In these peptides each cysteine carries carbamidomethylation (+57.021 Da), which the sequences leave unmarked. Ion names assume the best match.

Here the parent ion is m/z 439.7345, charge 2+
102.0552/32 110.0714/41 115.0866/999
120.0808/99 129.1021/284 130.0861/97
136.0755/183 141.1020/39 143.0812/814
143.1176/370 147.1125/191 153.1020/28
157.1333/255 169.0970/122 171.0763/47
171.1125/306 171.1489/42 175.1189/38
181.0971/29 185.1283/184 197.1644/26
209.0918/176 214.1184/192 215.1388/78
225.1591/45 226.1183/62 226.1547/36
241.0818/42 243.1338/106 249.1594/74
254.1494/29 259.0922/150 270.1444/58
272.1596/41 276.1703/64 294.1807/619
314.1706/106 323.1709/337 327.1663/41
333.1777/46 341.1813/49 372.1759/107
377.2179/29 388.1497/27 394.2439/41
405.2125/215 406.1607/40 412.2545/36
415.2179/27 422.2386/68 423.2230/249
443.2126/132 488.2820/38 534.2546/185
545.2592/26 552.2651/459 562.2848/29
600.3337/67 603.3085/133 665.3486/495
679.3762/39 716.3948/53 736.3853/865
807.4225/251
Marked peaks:
102.06,Imm-E
115.09,a2
120.08,Imm-F
129.10,y1-H2O
130.09,y1-NH3
143.08,b2
147.11,y1
157.13,AL-CO internal
185.13,AL internal
214.12,b3
215.14,LE-CO internal
241.08,EQ[Deamidated]-H2O internal
243.13,LE internal
259.09,EQ[Deamidated] internal
276.17,y2-H2O
294.18,y2
314.17,ALE internal
333.18,y5++
372.18,LEQ[Deamidated] internal
388.15,EQ[Deamidated]F-H2O internal
405.21,y3-H2O
406.16,EQ[Deamidated]F internal
423.22,y3
443.21,ALEQ[Deamidated] internal
534.25,y4-H2O
552.27,y4
665.35,y5
736.39,y6
807.42,y7
Suggested sequence: AAALEQ[Deamidated]FK
Conf.: confident, 98%
Elemental formula: C40H63N9O13; Calculated monoisotopic mass: 877.4545 Da; Error: -0.1 ppm; Explained intensity: 72%; Cleavages seen: 7 of 7; From protein: NAD(P) transhydrogenase, mitochondrial (NNT, Q13423); Protein positions: 260-267; Measured neutral mass: 877.454 Da; Order not fixed by the main ion series: none

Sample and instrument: Biological source: Homo sapiens. Experimental condition: material: right atrium biopsy; clinical group: mitral valve regurgitation; fraction: 4. Digestion enzyme: trypsin. Tandem mass spectra were obtained on Q Exactive by means of HCD fragmentation.